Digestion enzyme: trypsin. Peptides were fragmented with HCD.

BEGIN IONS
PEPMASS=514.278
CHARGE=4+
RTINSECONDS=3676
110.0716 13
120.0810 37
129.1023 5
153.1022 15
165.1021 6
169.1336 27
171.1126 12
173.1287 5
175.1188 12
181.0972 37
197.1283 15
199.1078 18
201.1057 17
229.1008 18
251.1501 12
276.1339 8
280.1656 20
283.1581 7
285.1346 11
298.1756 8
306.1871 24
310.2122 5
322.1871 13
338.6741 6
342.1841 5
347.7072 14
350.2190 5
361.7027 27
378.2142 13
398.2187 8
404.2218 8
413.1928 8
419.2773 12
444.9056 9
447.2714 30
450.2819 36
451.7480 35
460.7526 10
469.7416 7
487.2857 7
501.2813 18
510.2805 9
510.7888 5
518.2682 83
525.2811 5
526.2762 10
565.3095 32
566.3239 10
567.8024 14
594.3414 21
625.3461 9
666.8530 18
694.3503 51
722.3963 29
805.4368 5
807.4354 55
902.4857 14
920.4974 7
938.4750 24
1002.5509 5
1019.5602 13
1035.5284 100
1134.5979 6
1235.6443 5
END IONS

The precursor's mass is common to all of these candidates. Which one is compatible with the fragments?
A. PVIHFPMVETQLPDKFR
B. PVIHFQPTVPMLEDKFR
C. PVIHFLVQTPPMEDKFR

B. Matched b and y fragment ions: 9 for A, 26 for B and 11 for C.

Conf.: 99%
Fragment matches: 1035.53: y8, 518.27: y8++, 807.44: y6, 694.35: y5, 181.10: internal PT-H2O, 120.08: immonium F, 450.28: y3, 451.75: b8-H2O++, 565.31: y4, 447.27: b4, 722.40: b6, 169.13: a2, 361.70: b6++, 938.48: y7, 594.34: b5, 280.17: internal PTV-H2O, 501.28: b9-H2O++, 666.85: y11++, 229.10: internal PM, 199.11: internal PT, 201.11: internal PM-CO, 197.13: b2, 902.49: b8-H2O, 567.80: y9++, 322.19: y2, 110.07: immonium H, 1019.56: b9, 251.15: internal IH, 171.11: internal PT-CO, 419.28: a4, 175.12: y1, 285.13: internal HF, 526.28: internal IHFQ, 460.75: b8++, 444.91: y11+++, 404.22: y6++, 298.18: internal PTV, 276.13: internal FQ, 413.19: internal HFQ, 398.22: internal IHF, 283.16: y4++, 469.74: y7++, 920.50: b8, 338.67: y5-H2O++, 1134.60: y9, 350.22: internal VIH, 310.21: b3, 1235.64: y10, 342.18: internal PML